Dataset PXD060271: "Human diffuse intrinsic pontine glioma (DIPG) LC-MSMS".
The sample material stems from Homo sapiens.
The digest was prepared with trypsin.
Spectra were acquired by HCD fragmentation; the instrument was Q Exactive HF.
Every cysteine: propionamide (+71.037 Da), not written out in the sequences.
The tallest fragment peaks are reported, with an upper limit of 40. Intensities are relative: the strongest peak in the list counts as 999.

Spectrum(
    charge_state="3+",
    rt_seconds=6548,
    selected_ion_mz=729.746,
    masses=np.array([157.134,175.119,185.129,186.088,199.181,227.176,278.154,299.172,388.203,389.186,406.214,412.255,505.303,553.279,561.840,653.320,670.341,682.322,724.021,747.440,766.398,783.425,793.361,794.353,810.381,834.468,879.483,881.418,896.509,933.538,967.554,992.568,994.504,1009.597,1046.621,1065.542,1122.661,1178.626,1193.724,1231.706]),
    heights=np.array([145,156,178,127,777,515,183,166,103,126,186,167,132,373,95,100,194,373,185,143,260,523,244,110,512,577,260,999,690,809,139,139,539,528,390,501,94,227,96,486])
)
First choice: LILNEAELLLALAQEFQMK (0.99)
Formula: C100H167N23O29S; Intensity explained: 68%; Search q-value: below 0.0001; Protein's organism: Homo sapiens; Observed mass: 2186.216 Da
Annotation: y7+ (881.418), a2+ (199.181), b8+ (896.509), y8+ (994.504), b9+ (1009.597), b7+ (783.425), b2+ (227.176), y6+ (810.381), y9+ (1065.542), y4+ (553.279), y5+ (682.322), b7-NH3+ (766.398), b8-NH3+ (879.483), y6-NH3+ (793.361), y10+ (1178.626), y3+ (406.214), y2+ (278.154), LA internal (185.129), LA-CO internal (157.134), b9-NH3+ (992.568), y3-NH3+ (389.186), y3-H2O+ (388.203), b11+ (1193.724)